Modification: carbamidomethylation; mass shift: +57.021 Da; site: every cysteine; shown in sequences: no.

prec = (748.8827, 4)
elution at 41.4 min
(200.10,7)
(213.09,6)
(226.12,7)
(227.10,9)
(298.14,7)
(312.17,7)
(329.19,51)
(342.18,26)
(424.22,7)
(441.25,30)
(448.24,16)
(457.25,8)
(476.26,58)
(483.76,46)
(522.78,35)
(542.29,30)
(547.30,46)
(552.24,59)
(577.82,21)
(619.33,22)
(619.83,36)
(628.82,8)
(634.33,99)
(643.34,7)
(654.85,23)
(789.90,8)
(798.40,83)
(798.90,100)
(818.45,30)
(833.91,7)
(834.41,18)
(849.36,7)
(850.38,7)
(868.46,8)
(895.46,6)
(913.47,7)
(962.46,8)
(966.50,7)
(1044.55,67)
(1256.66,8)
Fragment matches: 200.10 (AQ internal), 213.09 (PD internal), 226.12 (PAG internal), 227.10 (PE internal), 298.14 (PEA internal), 312.17 (y3-NH3), 329.19 (y3), 342.18 (b4), 424.22 (b5-NH3), 441.25 (b5), 476.26 (y4), 522.78 (y10++), 547.30 (y5), 628.82 (y12++), 634.33 (y6), 798.40 (y17++), 798.90 (y17++ 13C), 818.45 (y8), 833.91 (y18++), 895.46 (b11-H2O), 913.47 (b11), 966.50 (b12-H2O), 1044.55 (y10)
Best candidate: AAAQVGTAAATAVATAAPAGGGPDPEALSAFPGR (0.90)
Molecular formula: C129H206N38O44
Calculated mass: 2991.5050 Da
Protein match: Terminal nucleotidyltransferase 5B (TENT5B, Q96A09)
Protein's organism: Homo sapiens
Order taken from the database: A1-Q4, G6-T11, A12-A16, P18-G22, P23-D24, P25-E26, A27-L28, P32-R34

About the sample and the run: The sample analysed here came from Homo sapiens. Digestion: trypsin. Peptides were fragmented with HCD.